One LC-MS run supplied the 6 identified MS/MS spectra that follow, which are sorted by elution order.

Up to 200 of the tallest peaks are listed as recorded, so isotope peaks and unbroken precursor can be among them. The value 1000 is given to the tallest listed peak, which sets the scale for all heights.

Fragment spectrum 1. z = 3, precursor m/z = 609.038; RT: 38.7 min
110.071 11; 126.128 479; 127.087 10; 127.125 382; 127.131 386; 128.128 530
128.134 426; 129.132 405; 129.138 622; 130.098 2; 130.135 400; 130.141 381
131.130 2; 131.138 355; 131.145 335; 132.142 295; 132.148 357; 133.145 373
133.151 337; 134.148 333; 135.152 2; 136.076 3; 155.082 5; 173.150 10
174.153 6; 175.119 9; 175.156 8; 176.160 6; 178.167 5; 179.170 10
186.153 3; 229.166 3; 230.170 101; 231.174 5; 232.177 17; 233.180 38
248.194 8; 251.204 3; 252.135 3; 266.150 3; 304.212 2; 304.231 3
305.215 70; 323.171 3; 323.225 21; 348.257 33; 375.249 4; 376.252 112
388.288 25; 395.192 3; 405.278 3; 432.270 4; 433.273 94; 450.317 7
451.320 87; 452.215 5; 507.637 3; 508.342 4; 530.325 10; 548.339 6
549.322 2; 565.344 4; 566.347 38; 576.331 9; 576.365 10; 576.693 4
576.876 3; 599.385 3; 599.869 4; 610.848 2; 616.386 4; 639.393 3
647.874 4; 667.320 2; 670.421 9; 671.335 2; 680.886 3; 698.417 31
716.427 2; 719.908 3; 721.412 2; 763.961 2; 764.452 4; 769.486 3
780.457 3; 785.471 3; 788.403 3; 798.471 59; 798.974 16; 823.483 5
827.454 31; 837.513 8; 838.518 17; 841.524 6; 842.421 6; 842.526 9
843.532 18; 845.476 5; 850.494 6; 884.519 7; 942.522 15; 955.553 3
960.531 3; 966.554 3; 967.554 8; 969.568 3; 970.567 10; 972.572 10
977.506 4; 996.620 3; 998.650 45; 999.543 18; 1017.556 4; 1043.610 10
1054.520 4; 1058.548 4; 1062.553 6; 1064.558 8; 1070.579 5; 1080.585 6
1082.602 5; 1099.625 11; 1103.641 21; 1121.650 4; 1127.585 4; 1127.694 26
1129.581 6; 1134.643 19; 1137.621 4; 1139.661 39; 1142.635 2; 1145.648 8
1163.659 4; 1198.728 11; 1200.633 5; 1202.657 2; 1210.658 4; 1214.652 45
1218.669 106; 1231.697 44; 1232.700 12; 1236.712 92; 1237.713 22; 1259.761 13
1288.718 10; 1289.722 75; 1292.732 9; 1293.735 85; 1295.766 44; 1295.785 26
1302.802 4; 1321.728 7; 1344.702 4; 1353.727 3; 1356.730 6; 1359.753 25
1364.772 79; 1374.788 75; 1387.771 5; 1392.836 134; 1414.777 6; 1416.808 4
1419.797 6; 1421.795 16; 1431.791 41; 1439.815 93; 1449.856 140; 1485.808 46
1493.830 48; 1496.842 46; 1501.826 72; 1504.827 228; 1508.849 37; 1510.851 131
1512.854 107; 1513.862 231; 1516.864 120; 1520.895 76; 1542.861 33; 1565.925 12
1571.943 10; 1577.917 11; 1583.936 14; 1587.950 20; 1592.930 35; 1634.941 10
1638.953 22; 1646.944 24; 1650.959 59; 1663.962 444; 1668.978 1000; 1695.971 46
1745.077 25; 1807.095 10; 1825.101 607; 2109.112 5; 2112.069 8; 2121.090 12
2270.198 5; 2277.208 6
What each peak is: 451.320 y1; 566.347 y2; 998.650 y3; 1127.694 y4; 1198.728 y5; 599.869 y5²⁺; 1295.785 y6; 1392.836 y7; 1449.856 y8; 376.252 b1; 433.273 b2; 530.325 b3; 698.417 b5; 827.454 b6; 1259.761 b7; 1374.788 b8; 548.339 y2-H2O; 549.322 y2-NH3; 639.393 y6-H2O²⁺; 716.427 y8-H2O²⁺; 348.257 a1; 405.278 a2; 670.421 a5; 1825.101 p; 305.215 cleaved tag; 126.128 tag reporter; 127.125 tag reporter; 127.131 tag reporter; 128.128 tag reporter; 128.134 tag reporter; 129.132 tag reporter; 129.138 tag reporter; 130.135 tag reporter; 130.141 tag reporter; 131.138 tag reporter; 131.145 tag reporter; 132.142 tag reporter; 132.148 tag reporter; 133.145 tag reporter; 133.151 tag reporter; 134.148 tag reporter; 135.152 tag reporter
Interpretation: [+304.2071]-AGPPAEK[+304.2071]DK[+304.2071]
Estimated probability: 0.99
Modified residues: a TMTpro tag on the N-terminus, a TMTpro tag on K7 and a TMTpro tag on K9

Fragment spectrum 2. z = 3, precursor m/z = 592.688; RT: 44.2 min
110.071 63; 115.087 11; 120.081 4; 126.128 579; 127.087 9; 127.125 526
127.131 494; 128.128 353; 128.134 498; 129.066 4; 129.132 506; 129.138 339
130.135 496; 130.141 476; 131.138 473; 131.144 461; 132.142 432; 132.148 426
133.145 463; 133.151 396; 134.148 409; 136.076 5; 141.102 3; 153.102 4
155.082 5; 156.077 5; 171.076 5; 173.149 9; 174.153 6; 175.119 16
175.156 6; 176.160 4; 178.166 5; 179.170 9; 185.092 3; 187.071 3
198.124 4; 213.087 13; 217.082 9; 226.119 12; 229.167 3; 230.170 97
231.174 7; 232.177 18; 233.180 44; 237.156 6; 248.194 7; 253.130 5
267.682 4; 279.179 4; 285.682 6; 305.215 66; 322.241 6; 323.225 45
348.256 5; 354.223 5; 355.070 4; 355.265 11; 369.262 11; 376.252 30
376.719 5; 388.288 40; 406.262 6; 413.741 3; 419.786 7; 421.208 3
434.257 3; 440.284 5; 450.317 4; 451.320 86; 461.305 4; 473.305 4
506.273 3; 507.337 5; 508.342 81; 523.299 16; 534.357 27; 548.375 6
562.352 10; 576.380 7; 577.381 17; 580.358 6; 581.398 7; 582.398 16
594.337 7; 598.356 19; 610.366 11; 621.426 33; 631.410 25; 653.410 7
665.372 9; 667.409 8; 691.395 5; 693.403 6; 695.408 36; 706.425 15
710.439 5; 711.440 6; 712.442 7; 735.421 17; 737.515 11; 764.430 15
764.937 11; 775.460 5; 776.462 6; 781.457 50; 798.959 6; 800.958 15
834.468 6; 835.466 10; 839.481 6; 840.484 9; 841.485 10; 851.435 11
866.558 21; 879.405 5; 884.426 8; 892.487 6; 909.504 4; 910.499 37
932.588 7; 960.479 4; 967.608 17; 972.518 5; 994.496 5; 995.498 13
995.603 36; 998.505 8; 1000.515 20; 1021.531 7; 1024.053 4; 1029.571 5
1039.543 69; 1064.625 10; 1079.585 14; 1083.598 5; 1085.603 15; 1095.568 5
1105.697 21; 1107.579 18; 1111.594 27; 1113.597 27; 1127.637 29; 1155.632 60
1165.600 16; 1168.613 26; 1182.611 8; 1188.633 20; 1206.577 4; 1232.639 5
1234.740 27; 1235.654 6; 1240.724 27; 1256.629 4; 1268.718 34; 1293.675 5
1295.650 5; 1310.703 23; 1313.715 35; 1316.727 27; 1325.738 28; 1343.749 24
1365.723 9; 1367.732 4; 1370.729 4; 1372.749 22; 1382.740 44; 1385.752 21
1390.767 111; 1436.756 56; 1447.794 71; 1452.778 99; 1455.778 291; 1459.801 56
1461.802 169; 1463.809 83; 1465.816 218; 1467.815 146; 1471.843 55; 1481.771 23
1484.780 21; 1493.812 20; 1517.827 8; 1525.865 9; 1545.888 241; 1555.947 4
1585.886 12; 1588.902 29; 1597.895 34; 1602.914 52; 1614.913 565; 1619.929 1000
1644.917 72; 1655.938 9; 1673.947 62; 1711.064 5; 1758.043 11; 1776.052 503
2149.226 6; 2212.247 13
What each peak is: 451.320 y1; 508.342 y2; 621.426 y3; 781.457 y4; 910.499 y5; 1039.543 y6; 737.515 b1; 369.262 b1²⁺; 866.558 b2; 995.603 b3; 1155.632 b4; 1268.718 b5; 1325.738 b6; 764.430 y4-NH3; 892.487 y5-H2O; 1021.531 y6-H2O; 967.608 a3; 1127.637 a4; 1240.724 a5; 1776.052 p; 305.215 cleaved tag; 126.128 tag reporter; 127.125 tag reporter; 127.131 tag reporter; 128.128 tag reporter; 128.134 tag reporter; 129.132 tag reporter; 129.138 tag reporter; 130.135 tag reporter; 130.141 tag reporter; 131.138 tag reporter; 131.144 tag reporter; 132.142 tag reporter; 132.148 tag reporter; 133.145 tag reporter; 133.151 tag reporter; 134.148 tag reporter
Interpretation: [+304.2071]-K[+304.2071]EEC[+57.0215]LGK[+304.2071]
Estimated probability: 0.90
Modified residues: a TMTpro tag on the N-terminus, a TMTpro tag on K1, carbamidomethylation on C4 and a TMTpro tag on K7

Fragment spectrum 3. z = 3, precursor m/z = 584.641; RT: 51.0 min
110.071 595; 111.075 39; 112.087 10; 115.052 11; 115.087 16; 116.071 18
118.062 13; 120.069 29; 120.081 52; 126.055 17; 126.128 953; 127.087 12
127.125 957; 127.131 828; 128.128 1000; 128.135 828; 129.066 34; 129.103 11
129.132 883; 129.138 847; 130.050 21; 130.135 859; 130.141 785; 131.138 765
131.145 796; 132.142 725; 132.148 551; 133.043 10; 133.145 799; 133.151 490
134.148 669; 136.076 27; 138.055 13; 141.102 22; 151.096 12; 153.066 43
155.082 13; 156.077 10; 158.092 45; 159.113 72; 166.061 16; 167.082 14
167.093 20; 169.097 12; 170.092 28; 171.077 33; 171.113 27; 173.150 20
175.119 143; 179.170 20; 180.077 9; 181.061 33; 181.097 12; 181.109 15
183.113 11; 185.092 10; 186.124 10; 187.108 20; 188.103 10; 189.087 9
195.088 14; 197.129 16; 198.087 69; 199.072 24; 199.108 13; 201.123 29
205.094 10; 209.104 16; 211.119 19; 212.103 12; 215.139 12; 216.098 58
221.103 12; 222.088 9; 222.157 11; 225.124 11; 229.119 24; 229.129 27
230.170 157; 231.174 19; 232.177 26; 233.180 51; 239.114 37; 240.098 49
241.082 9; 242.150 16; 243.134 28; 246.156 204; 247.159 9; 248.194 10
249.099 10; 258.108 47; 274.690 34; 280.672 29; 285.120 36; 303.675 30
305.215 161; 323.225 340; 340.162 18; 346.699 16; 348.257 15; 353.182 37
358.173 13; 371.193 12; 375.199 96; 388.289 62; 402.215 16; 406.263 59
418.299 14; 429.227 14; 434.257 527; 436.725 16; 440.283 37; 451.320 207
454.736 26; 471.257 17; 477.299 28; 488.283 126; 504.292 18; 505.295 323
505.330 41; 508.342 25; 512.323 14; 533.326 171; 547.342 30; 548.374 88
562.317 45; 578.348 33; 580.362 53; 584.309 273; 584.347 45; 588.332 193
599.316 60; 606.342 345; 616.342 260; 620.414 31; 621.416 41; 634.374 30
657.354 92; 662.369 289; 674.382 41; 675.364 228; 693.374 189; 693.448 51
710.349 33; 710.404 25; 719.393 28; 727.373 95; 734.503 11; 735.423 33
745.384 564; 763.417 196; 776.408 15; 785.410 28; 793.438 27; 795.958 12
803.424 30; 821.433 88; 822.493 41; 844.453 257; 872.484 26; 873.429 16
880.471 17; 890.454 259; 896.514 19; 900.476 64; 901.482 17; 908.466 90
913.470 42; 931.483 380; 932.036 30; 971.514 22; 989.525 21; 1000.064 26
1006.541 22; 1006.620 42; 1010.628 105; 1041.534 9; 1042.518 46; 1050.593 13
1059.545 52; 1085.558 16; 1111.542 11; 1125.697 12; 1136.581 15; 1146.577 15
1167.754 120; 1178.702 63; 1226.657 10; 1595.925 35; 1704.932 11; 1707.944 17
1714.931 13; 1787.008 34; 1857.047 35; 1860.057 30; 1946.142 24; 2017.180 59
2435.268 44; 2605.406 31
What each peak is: 175.119 y1; 246.156 y2; 375.199 y3; 188.103 y3²⁺; 488.283 y4; 616.342 y5; 745.384 y6; 844.453 y7; 931.483 y8; 1059.545 y9; 1146.577 y10; 434.257 b1; 505.295 b2; 606.342 b3; 693.374 b4; 821.433 b5; 908.466 b6; 1136.581 b8; 158.092 y1-NH3; 229.129 y2-NH3; 358.173 y3-NH3; 471.257 y4-NH3; 599.316 y5-NH3; 727.373 y6-H2O; 913.470 y8-H2O; 1041.534 y9-H2O; 1042.518 y9-NH3; 588.332 b3-H2O; 675.364 b4-H2O; 803.424 b5-H2O; 890.454 b6-H2O; 989.525 b7-H2O; 406.263 a1; 477.299 a2; 578.348 a3; 793.438 a5; 880.471 a6; 159.113 int. SV-CO; 169.097 int. SV-H2O; 171.077 int. TS-H2O; 187.108 int. SV; 189.087 int. TS; 198.087 int. SQ-H2O; 201.123 int. VE-CO; 215.139 int. LE-CO; 216.098 int. SQ; 225.124 int. LE-H2O; 229.119 int. VE; 240.098 int. EQ-H2O; 242.150 int. QL; 243.134 int. LE; 258.108 int. EQ; 353.182 int. EQL-H2O; 371.193 int. EQL; 112.087 immonium R-NH3; 305.215 cleaved tag; 126.128 tag reporter; 127.125 tag reporter; 127.131 tag reporter; 128.128 tag reporter; 128.135 tag reporter; 129.132 tag reporter; 129.138 tag reporter; 130.135 tag reporter; 130.141 tag reporter; 131.138 tag reporter; 131.145 tag reporter; 132.142 tag reporter; 132.148 tag reporter; 133.145 tag reporter; 133.151 tag reporter; 134.148 tag reporter; 247.159 y2 isotope
Interpretation: [+304.2071]-EATSQSVEQLEAR
Estimated probability: 0.99
Modified residues: a TMTpro tag on the N-terminus

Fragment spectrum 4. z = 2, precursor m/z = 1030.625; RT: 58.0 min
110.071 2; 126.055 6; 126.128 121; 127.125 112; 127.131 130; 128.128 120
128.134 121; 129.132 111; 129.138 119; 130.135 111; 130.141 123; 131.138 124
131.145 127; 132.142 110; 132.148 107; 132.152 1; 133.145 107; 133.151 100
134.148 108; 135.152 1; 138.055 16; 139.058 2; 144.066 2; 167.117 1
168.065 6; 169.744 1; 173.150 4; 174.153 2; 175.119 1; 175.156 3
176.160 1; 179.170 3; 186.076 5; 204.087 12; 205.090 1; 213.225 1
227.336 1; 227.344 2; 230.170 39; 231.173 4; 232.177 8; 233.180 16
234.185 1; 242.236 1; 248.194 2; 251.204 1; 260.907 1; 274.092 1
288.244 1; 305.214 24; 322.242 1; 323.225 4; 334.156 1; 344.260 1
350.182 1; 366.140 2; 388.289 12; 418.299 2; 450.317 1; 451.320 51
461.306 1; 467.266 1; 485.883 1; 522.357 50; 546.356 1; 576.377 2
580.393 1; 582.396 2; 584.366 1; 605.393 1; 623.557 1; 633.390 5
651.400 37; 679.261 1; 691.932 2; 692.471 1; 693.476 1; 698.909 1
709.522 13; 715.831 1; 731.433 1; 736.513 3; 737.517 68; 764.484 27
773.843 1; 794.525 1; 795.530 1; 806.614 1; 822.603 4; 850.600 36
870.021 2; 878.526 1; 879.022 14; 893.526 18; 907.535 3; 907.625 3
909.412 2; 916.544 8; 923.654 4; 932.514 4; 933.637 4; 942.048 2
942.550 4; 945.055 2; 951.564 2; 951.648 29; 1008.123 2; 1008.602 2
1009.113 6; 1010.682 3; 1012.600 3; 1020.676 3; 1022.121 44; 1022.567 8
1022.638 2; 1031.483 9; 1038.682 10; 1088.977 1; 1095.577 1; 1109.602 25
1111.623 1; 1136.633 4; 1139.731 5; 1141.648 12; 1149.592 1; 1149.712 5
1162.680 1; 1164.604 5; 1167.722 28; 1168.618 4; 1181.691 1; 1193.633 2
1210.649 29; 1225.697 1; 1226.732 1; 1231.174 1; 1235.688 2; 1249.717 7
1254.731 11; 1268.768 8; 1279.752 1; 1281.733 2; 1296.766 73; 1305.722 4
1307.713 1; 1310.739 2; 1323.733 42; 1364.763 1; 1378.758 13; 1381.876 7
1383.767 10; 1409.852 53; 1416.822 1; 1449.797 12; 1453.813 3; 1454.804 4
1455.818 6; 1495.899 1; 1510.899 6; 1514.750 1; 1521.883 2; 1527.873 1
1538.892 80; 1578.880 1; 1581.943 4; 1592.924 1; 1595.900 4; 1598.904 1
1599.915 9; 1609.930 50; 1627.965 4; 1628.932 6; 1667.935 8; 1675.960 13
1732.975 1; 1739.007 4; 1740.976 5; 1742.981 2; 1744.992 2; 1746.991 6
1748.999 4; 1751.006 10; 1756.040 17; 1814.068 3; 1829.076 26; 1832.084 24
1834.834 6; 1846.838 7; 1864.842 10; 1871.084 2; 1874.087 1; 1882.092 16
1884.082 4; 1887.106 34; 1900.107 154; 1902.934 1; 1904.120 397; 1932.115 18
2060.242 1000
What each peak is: 451.320 y1; 522.357 y2; 651.400 y3; 764.484 y4; 893.526 y5; 1022.567 y6; 1109.602 y7; 1210.649 y8; 1323.733 y9; 737.517 b1; 850.600 b2; 951.648 b3; 1038.682 b4; 1167.722 b5; 584.366 b5²⁺; 1296.766 b6; 1409.852 b7; 1538.892 b8; 1609.930 b9; 633.390 y3-H2O; 1193.633 y8-NH3; 1305.722 y9-H2O; 933.637 b3-H2O; 1020.676 b4-H2O; 1149.712 b5-H2O; 709.522 a1; 822.603 a2; 923.654 a3; 1010.682 a4; 1139.731 a5; 1268.768 a6; 1510.899 a8; 1581.943 a9; 1022.121 p-NH3²⁺; 2060.242 p; 305.214 cleaved tag; 126.128 tag reporter; 127.125 tag reporter; 127.131 tag reporter; 128.128 tag reporter; 128.134 tag reporter; 129.132 tag reporter; 129.138 tag reporter; 130.135 tag reporter; 130.141 tag reporter; 131.138 tag reporter; 131.145 tag reporter; 132.142 tag reporter; 132.148 tag reporter; 132.152 tag reporter; 133.145 tag reporter; 133.151 tag reporter; 134.148 tag reporter; 135.152 tag reporter
Interpretation: [+304.2071]-K[+304.2071]LTSEEIEAK[+304.2071]
Estimated probability: 0.99
Modified residues: a TMTpro tag on the N-terminus, a TMTpro tag on K1 and a TMTpro tag on K10

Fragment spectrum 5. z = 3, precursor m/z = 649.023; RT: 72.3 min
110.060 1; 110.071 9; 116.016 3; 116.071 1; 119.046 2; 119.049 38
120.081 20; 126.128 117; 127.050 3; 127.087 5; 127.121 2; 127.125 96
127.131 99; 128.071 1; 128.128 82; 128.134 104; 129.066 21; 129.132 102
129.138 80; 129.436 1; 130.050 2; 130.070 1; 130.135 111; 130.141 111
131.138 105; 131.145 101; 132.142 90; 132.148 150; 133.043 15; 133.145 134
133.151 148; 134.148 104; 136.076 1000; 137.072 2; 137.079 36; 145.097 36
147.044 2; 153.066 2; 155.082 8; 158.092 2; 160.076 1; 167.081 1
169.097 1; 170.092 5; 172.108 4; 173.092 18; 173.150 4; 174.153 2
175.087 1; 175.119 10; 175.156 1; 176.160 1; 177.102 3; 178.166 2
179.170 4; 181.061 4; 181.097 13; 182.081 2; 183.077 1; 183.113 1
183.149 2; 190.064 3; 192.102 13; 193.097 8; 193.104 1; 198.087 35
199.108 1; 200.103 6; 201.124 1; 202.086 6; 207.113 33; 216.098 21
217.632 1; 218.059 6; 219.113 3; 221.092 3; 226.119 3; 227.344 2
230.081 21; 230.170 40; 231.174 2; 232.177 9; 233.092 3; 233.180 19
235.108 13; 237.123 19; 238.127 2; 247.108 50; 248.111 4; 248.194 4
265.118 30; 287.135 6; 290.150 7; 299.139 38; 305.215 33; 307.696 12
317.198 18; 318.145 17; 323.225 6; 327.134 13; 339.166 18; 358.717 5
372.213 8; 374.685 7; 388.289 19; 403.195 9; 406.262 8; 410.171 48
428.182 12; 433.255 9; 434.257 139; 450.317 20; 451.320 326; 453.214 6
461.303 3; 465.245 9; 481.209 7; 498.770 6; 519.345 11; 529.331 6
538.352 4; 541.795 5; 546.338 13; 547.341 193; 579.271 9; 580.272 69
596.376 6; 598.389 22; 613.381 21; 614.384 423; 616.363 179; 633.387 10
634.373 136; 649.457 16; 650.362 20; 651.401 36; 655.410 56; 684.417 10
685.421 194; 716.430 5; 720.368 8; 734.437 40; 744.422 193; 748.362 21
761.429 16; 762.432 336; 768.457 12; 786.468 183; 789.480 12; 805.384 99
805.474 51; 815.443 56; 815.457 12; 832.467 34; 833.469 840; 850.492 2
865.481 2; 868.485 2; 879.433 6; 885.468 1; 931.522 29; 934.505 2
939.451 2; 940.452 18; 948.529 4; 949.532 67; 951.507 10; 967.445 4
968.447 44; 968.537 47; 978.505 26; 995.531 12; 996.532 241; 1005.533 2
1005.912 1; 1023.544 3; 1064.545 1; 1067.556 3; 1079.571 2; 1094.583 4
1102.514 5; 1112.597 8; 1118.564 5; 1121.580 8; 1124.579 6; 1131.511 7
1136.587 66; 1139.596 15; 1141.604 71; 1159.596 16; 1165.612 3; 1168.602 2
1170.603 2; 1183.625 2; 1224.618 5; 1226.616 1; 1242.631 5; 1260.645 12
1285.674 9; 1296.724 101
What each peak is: 451.320 y1; 614.384 y2; 307.696 y2²⁺; 685.421 y3; 786.468 y4; 949.532 y5; 1112.597 y6; 1183.625 y7; 434.257 b1; 547.341 b2; 634.373 b3; 762.432 b4; 833.469 b5; 996.532 b6; 1159.596 b7; 1260.645 b8; 596.376 y2-H2O; 768.457 y4-H2O; 931.522 y5-H2O; 1094.583 y6-H2O; 1165.612 y7-H2O; 529.331 b2-H2O; 616.363 b3-H2O; 744.422 b4-H2O; 815.457 b5-H2O; 1242.631 b8-H2O; 406.262 a1; 519.345 a2; 734.437 a4; 805.474 a5; 968.537 a6; 145.097 int. TA-CO; 155.082 int. TA-H2O; 172.108 int. QA-CO; 173.092 int. TA; 183.113 int. IS-H2O; 198.087 int. SQ-H2O; 200.103 int. QA; 201.124 int. IS; 207.113 int. AY-CO; 216.098 int. SQ; 235.108 int. AY; 237.123 int. YT-CO; 247.108 int. YT-H2O; 265.118 int. YT; 287.135 int. SQA; 299.139 int. YY-CO; 327.134 int. YY; 410.171 int. YYT-H2O; 428.182 int. YYT; 136.076 immonium Y; 305.215 cleaved tag; 126.128 tag reporter; 127.121 tag reporter; 127.125 tag reporter; 127.131 tag reporter; 128.128 tag reporter; 128.134 tag reporter; 129.132 tag reporter; 129.138 tag reporter; 130.135 tag reporter; 130.141 tag reporter; 131.138 tag reporter; 131.145 tag reporter; 132.142 tag reporter; 132.148 tag reporter; 133.145 tag reporter; 133.151 tag reporter; 134.148 tag reporter; 137.079 immonium Y isotope; 238.127 int. YT-CO isotope; 248.111 int. YT-H2O isotope
Interpretation: [+304.2071]-EISQAYYTAYK[+304.2071]
Estimated probability: 0.99
Modified residues: a TMTpro tag on the N-terminus and a TMTpro tag on K11
Likely interfering peptide: [+304.2071]-C[+57.0215]DPAGYYC[+57.0215]GFK[+304.2071]/3 at m/z 649.32, with 580.272 b2; 598.389 y2; 655.410 y3; 748.362 b4; 805.384 b5; 815.443 y4; 968.447 b6; 978.505 y5; 1131.511 b7

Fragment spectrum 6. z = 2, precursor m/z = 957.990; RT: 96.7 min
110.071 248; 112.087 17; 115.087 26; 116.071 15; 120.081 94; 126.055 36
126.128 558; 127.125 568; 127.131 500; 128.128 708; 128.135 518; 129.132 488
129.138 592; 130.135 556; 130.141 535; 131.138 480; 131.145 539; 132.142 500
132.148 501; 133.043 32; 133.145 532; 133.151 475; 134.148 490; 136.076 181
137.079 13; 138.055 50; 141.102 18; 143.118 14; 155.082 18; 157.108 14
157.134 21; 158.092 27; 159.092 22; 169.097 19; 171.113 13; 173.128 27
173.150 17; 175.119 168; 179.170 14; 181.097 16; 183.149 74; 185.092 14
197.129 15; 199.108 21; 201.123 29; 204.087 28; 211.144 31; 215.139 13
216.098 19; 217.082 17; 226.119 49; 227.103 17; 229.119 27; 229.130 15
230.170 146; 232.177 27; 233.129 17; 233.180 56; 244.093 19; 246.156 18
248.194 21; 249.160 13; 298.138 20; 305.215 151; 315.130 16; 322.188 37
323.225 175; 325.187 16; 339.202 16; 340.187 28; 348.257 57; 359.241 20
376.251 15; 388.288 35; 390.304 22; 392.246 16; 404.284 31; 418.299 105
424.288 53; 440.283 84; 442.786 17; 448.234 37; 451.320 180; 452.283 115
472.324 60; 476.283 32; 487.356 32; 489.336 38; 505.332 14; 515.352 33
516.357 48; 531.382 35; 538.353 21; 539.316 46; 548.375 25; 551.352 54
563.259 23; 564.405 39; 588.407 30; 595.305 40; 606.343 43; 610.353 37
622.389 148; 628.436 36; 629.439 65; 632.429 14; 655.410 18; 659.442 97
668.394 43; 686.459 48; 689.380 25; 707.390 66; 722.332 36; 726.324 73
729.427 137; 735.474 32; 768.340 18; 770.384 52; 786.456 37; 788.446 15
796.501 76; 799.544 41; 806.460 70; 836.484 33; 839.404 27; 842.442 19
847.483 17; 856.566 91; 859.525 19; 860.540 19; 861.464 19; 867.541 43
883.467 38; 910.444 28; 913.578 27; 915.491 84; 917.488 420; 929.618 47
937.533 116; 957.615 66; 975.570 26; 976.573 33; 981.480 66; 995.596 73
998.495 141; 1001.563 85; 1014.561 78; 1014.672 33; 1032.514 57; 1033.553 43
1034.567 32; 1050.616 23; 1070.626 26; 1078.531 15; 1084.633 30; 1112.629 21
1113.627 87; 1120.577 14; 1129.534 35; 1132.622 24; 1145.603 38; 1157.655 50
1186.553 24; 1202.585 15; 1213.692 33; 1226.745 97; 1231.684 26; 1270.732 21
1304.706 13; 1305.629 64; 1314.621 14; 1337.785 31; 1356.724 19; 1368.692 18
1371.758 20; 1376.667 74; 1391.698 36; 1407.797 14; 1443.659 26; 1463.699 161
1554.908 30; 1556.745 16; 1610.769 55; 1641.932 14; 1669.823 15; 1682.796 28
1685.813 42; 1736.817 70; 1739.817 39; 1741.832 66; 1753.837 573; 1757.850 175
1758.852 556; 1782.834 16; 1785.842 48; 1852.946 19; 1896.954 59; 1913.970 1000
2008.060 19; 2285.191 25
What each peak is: 175.119 y1; 246.156 y2; 359.241 y3; 472.324 y4; 729.427 y6; 917.488 y8; 1032.514 y9; 1145.603 y10; 1305.629 y11; 1376.667 y12; 1463.699 y13; 452.283 b1; 539.316 b2; 610.353 b3; 770.384 b4; 883.467 b5; 998.495 b6; 1129.534 b7; 1186.553 b8; 1314.621 b9; 1443.659 b10; 1556.745 b11; 1669.823 b12; 157.108 y1-H2O; 158.092 y1-NH3; 229.130 y2-NH3; 424.288 a1; 315.130 int. GQE; 112.087 immonium R-NH3; 120.081 immonium F; 133.043 immonium C(cam); 305.215 cleaved tag; 126.128 tag reporter; 127.125 tag reporter; 127.131 tag reporter; 128.128 tag reporter; 128.135 tag reporter; 129.132 tag reporter; 129.138 tag reporter; 130.135 tag reporter; 130.141 tag reporter; 131.138 tag reporter; 131.145 tag reporter; 132.142 tag reporter; 132.148 tag reporter; 133.145 tag reporter; 133.151 tag reporter; 134.148 tag reporter
Interpretation: [+304.2071]-FSAC[+57.0215]IDMGQELLAR
Estimated probability: 0.99
Modified residues: a TMTpro tag on the N-terminus and carbamidomethylation on C4

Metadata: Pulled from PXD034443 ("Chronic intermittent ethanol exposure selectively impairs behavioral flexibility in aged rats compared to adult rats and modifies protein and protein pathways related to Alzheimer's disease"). Organism: Rattus norvegicus. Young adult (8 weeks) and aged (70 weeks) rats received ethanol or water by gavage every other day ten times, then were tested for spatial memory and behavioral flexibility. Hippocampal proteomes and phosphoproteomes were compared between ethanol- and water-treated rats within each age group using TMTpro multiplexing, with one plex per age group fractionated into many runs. Sample conditions: material: hippocampus; time: young adult (8 weeks old at start); tmt mix: ethanol gavage and water gavage rats; fraction: 5. Cleaved with trypsin. Analysis was carried out on Q Exactive HF.